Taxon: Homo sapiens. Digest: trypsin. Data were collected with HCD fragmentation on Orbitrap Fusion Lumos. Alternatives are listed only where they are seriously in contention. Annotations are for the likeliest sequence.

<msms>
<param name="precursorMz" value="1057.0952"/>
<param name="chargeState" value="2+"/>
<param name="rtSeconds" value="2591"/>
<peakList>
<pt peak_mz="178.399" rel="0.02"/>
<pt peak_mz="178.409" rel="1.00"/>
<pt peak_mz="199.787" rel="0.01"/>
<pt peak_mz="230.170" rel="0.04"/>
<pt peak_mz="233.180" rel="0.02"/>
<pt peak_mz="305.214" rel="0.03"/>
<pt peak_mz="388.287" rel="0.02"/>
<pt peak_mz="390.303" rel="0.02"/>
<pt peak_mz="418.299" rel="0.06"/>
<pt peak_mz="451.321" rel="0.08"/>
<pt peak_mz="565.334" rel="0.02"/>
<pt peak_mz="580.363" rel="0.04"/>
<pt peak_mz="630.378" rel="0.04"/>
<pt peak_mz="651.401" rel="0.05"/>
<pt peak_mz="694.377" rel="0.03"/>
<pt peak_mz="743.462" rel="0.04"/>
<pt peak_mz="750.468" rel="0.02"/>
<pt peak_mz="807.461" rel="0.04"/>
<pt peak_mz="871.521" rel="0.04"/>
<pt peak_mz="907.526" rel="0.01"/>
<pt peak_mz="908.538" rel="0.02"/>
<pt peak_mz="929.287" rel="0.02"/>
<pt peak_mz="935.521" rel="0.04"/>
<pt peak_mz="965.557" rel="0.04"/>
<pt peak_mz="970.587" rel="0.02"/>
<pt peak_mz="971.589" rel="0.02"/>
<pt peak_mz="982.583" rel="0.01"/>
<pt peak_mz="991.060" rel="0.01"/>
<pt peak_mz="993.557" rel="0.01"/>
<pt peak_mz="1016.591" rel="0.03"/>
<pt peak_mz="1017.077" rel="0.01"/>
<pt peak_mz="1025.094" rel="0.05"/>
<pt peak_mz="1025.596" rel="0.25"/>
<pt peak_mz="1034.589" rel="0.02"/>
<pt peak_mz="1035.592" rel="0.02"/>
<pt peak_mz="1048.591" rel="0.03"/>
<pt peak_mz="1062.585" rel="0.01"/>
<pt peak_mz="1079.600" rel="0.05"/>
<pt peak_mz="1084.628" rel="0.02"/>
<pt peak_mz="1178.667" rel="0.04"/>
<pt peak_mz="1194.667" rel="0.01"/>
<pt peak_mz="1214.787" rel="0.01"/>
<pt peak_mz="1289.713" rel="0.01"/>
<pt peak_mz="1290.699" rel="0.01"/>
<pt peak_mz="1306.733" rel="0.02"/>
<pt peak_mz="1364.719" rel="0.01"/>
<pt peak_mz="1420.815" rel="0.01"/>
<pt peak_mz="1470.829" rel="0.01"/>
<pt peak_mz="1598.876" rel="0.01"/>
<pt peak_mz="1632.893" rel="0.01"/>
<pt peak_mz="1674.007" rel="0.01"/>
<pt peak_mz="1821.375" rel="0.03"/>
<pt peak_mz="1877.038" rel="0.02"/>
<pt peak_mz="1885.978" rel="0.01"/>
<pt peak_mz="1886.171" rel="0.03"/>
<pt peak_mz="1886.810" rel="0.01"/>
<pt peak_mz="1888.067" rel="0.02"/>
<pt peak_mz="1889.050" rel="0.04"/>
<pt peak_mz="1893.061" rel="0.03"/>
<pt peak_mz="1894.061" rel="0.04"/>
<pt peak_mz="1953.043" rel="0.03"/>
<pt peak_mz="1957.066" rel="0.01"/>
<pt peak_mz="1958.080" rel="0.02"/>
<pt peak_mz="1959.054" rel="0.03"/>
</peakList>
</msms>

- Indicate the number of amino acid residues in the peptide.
  14 residues.

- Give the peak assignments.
  451.321  y1 +K(tmtpro)
580.363  y2 +E
651.401  y3 +A
750.468  y4 +V
908.538  y6 +GT
965.557  y7 +G
1079.600  y8 +N
1178.667  y9 +V
1306.733  y10 +Q
418.299  b1 +(tmtpro)-L
565.334  b2 +M(ox)
694.377  b3 +E
807.461  b4 +I
935.521  b5 +Q
1034.589  b6 +V
1062.585  y8-NH3
1289.713  y10-NH3
630.378  b3-CH4SO
743.462  b4-CH4SO
871.521  b5-CH4SO
970.587  b6-CH4SO
1084.628  b7-CH4SO
1598.876  b13-CH4SO
390.303  a1
907.526  a5
1025.094  precursor-CH4SO++
1048.591  precursor-NH3++
305.214  tag ion
971.589  b6-CH4SO isotope
1035.592  b6 isotope

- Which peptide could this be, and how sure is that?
  * (tmtpro)-LM(ox)EIQVNGGTVAEK(tmtpro) | 0.99